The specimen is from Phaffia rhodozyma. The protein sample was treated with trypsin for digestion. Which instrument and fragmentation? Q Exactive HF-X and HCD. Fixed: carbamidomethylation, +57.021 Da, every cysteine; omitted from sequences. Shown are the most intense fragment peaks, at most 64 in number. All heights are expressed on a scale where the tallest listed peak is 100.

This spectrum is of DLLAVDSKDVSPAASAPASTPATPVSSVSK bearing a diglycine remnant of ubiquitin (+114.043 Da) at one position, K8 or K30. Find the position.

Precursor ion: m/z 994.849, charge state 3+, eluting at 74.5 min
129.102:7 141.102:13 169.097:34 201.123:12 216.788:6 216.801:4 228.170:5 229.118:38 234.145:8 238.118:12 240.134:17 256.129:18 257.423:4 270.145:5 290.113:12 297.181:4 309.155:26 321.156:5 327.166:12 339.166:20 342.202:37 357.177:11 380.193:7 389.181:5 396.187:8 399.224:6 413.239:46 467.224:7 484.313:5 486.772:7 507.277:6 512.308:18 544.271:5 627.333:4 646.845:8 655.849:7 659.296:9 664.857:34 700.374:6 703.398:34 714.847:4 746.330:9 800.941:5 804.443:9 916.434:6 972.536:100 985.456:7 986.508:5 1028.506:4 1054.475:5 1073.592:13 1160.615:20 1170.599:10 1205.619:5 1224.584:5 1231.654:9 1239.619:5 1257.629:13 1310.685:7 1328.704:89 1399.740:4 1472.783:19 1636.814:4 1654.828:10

The site is K8: DLLAVDSK(+114.04)DVSPAASAPASTPATPVSSVSK. The signal assigned to y14++ at 664.857, y10 at 972.536 and y14 at 1328.704 is compatible with K8 and not with K30.

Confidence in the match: confident, 99%
Fragment ions:
234.145,y2 +SK
507.277,y5 +SSV
703.398,y7 +PV
804.443,y8 +T
972.536,y10 +PA
486.772,y10++
1073.592,y11 +T
1160.615,y12 +S
1231.654,y13 +A
1328.704,y14 +P
664.857,y14++
1399.740,y15 +A
700.374,y15++
229.118,b2 +DL
342.202,b3 +L
413.239,b4 +A
512.308,b5 +V
627.333,b6 +D
1170.599,b10
1257.629,b11 +S
1654.828,b16
129.102,y1-H2O
1310.685,y14-H2O
655.849,y14-H2O++
1239.619,b11-H2O
1636.814,b16-H2O
201.123,a2
484.313,a5
141.102,internal-PA-CO
169.097,internal-PA
238.118,internal-SPA-H2O
240.134,internal-PAA
256.129,internal-SPA
270.145,internal-TPA
327.166,internal-SPAA
357.177,internal-PAST
399.224,internal-LAVD
544.271,internal-VDSK(+114.04)